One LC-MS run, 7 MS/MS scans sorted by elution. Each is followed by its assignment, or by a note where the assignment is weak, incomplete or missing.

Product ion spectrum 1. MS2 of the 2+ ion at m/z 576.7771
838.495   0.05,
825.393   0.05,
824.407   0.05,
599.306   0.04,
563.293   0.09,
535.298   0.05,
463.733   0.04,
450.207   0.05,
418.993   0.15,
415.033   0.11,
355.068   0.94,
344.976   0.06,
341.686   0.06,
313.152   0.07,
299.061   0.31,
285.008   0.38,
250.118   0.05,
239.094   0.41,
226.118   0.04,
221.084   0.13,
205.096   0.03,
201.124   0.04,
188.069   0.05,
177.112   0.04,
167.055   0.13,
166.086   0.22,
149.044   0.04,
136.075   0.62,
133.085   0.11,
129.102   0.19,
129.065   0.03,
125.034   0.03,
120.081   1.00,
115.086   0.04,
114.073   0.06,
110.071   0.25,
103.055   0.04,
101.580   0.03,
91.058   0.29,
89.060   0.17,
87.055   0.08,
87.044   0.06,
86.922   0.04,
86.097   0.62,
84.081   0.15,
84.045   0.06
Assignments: 120.081 [imm F], 86.097 [imm L/I], 136.075 [imm Y], 110.071 [imm H], 166.086 [y1], 563.293 [b5], 87.055 [imm N], 84.045 [imm Q-NH3], 535.298 [a5], 450.207 [b4], 824.407 [b7], 226.118 [b2]
ID: PQHSLFNYF
Confidence: 0.70
Next best: nothing close

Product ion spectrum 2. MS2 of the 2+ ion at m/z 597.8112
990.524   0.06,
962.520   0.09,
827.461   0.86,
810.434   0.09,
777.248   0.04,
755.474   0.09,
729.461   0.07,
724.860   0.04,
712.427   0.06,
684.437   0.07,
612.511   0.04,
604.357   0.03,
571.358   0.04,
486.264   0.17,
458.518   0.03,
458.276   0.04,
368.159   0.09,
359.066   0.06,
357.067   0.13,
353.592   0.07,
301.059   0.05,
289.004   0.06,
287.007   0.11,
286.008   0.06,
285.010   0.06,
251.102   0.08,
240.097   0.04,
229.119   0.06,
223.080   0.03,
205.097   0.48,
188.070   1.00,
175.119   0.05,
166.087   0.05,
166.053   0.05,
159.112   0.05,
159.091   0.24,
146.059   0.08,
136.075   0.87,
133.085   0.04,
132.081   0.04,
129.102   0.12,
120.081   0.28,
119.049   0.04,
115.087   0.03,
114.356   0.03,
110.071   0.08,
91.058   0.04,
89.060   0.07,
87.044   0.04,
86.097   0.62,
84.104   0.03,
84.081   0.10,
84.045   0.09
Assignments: 136.075 [imm Y], 827.461 [b7], 86.097 [imm L/I], 205.097 [y1], 159.091 [imm W], 486.264 [b4], 84.045 [imm E-H2O], 810.434 [b7-NH3], 368.159 [y2], 684.437 [a6], 712.427 [b6], 990.524 [b8], 229.119 [internal LD]
ID: RVTEILDYW
Confidence: 0.80
Next best: nothing close

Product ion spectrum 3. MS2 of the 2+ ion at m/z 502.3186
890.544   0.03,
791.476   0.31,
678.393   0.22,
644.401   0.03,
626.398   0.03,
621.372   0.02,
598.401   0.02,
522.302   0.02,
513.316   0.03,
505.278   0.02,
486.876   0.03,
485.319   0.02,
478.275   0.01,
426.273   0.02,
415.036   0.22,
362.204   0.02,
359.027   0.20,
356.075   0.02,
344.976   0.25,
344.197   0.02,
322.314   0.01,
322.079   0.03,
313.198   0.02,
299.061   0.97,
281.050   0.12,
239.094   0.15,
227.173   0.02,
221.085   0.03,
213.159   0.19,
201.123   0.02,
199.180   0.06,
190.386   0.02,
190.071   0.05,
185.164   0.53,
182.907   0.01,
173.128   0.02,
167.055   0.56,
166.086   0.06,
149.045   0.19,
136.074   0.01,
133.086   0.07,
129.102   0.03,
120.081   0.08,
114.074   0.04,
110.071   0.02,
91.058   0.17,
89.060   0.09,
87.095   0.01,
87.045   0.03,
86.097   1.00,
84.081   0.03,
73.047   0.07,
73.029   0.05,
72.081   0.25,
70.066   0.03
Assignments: 86.097 [imm L/I], 185.164 [a2], 791.476 [y7], 72.081 [imm V], 678.393 [y6], 213.159 [b2], 120.081 [imm F], 166.086 [y1], 890.544 [y8], 201.123 [internal SL], 173.128 [internal SL-CO], 522.302 [y4], 621.372 [y5], 313.198 [internal GVR], 505.278 [y4-NH3]
ID: LVIGVRSLF
Confidence: 0.99
Next best: nothing close
Elemental formula: C48H82N12O11
Bond coverage: 6 of 8
Order not fixed by the main ion series: R6-L8

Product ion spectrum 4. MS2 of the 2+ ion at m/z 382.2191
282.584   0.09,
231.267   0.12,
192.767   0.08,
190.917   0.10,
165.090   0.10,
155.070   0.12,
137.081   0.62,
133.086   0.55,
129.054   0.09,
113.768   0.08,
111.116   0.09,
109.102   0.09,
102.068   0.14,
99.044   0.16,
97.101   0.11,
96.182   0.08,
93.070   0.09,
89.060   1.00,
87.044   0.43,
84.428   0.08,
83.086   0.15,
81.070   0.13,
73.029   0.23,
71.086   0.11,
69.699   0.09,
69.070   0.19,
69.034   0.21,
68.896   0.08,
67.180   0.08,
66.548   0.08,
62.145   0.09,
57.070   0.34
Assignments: none
ID: not identified

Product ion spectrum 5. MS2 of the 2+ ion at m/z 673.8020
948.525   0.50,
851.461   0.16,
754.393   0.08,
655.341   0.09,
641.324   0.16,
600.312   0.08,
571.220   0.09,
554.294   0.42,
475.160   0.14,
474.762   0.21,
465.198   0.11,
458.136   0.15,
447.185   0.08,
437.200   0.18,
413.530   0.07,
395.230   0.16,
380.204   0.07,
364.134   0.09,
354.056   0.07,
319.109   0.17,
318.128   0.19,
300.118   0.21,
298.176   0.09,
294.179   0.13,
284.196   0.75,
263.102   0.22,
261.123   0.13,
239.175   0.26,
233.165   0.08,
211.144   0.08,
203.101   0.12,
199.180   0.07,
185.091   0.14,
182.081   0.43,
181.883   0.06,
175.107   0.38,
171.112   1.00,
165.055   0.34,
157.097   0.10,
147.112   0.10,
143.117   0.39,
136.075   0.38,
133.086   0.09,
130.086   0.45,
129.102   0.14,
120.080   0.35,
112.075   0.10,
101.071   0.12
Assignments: none
ID: not identified

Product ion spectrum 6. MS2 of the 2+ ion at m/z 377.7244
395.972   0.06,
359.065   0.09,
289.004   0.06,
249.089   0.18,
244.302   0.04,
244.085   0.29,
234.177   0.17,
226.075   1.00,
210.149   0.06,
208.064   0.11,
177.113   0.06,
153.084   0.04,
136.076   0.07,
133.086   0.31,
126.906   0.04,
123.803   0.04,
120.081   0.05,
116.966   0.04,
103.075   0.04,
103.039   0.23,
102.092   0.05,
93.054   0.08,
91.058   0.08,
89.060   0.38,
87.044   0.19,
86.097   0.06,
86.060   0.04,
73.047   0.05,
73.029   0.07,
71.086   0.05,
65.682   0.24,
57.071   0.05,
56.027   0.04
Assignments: none
ID: no reliable match

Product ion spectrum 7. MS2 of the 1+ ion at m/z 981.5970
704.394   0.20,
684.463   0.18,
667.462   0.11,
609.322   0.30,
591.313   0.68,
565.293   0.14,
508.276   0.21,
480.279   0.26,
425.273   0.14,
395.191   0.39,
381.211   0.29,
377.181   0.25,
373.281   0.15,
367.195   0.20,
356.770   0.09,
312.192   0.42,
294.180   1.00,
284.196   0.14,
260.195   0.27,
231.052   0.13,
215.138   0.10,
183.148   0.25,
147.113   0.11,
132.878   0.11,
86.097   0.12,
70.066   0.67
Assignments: 294.180 [internal PLT-H2O], 591.313 [b6-H2O], 70.066 [imm P], 312.192 [internal PLT], 395.191 [b4], 609.322 [b6], 260.195 [y2], 480.279 [a5], 377.181 [b4-H2O], 508.276 [b5], 704.394 [b7-H2O], 367.195 [a4], 684.463 [y6], 373.281 [y3], 425.273 [internal PLTL], 86.097 [imm L/I], 147.113 [y1], 215.138 [internal LT]
ID: [-17.0265]-QVSPLTLLK
Confidence: 0.99
Next best: nothing close
Elemental formula: C46H80N10O13
Bond coverage: 6 of 8
Order not fixed by the main ion series: Q1-S3

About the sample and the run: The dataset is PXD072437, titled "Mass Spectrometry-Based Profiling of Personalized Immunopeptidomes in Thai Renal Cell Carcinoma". The sample analysed here came from Homo sapiens. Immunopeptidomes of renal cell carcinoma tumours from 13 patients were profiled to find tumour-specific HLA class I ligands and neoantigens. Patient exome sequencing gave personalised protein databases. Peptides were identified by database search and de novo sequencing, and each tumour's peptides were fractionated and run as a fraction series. Sample conditions: material: kidney tumour tissue; clinical group: renal cell carcinoma; extract: HLA class I immunopeptides (W6/32 immunoprecipitation); fraction: 8. Which protease was used? None; the peptides were measured undigested. The measurements were made on Q Exactive HF.